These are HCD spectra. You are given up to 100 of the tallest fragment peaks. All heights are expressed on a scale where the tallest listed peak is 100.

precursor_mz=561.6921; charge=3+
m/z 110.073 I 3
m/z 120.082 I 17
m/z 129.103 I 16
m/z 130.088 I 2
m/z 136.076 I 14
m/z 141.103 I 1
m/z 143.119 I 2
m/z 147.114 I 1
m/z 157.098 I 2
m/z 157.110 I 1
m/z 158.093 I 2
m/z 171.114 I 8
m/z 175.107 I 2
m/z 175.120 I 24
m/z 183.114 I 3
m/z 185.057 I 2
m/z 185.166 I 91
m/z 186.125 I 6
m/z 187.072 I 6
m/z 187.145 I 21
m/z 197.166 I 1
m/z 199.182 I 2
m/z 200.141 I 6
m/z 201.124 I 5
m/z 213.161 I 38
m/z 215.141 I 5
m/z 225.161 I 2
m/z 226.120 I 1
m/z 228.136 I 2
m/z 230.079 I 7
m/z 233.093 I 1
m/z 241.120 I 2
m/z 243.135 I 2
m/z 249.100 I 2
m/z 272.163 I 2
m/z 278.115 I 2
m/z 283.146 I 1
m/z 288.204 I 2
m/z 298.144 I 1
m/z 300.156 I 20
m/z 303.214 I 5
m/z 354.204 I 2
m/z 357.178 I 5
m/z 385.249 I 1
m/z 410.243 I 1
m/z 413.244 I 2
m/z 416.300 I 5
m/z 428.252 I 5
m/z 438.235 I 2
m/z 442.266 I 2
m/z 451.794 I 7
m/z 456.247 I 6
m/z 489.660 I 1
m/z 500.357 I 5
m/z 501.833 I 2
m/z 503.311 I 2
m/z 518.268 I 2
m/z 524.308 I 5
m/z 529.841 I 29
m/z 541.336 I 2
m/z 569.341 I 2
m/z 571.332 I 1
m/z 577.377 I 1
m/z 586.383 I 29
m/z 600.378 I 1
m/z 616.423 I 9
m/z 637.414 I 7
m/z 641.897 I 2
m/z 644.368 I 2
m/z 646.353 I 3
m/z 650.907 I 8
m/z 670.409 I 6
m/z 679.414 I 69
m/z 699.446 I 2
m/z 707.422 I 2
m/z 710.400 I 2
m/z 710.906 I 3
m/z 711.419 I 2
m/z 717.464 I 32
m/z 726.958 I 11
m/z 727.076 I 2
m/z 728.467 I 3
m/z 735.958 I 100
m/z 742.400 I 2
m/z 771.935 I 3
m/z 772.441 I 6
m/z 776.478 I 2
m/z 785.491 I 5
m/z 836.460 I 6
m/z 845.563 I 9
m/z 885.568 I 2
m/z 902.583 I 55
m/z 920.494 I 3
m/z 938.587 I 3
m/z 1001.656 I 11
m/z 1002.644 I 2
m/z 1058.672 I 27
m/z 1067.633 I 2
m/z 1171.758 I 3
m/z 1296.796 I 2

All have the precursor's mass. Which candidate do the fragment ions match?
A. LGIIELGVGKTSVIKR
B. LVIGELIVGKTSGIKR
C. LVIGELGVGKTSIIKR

C (LVIGELGVGKTSIIKR).

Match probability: 99%
Matched peaks:
ion	m/z
internal GV-CO	129.103
internal IG-CO	143.119
internal GV	157.098
y1-H2O	157.110
y1-NH3	158.093
internal IG	171.114
y1	175.120
internal SI-H2O	183.114
a2	185.166
internal GK	186.125
internal GE	187.072
y3-NH3^2	200.141
internal SI	201.124
b2	213.161
internal EL-CO	215.141
internal EL	243.135
internal IGE	300.156
y2	303.214
internal GELG	357.178
internal IGEL	413.244
y3	416.300
y8^2	451.794
y10^2	529.841
y11-H2O^2	577.377
y11^2	586.383
y5	616.423
y12-H2O^2	641.897
y12^2	650.907
y13-H2O^2	670.409
y13^2	679.414
y6	717.464
y14-H2O^2	726.958
y14^2	735.958
y15^2	785.491
y7	845.563
y8	902.583
y9	1001.656
y10	1058.672
y11	1171.758